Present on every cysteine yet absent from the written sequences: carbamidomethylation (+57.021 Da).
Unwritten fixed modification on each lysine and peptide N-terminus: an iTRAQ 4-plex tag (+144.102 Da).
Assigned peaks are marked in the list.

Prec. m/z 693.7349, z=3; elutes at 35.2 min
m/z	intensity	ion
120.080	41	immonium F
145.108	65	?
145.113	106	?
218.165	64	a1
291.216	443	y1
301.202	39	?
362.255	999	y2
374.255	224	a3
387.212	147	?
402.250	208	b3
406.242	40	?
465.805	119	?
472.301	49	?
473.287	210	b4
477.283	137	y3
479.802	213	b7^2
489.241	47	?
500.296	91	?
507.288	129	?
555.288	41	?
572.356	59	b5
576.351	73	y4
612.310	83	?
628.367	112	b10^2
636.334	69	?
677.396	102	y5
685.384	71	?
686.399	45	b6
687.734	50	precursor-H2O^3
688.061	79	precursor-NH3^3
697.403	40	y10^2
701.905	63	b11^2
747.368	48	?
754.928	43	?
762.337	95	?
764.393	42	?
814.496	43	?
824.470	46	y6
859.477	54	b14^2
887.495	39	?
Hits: {"TGVAVNKPAEFTVDAK": "99%"}
PTMs: only the fixed ones
Formula: C85[13C]9H155N22[15N]3O27
Precursor error: +4.4 ppm
Bond coverage: 11 of 15
Protein: Filamin-A (FLNA, P21333)
Taxon: Homo sapiens
Observed mass: 2078.183 Da
Order not shown by the fragments: T1-V3, P8-E10

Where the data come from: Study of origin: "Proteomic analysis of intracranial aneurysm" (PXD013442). Sample origin: Homo sapiens. Conditions of this sample: material: brain vessel tissue; groups in itraq mix: control and three intracranial aneurysm subgroups (pooled). Digestion was done with trypsin. Spectra were recorded on LTQ Orbitrap using HCD fragmentation.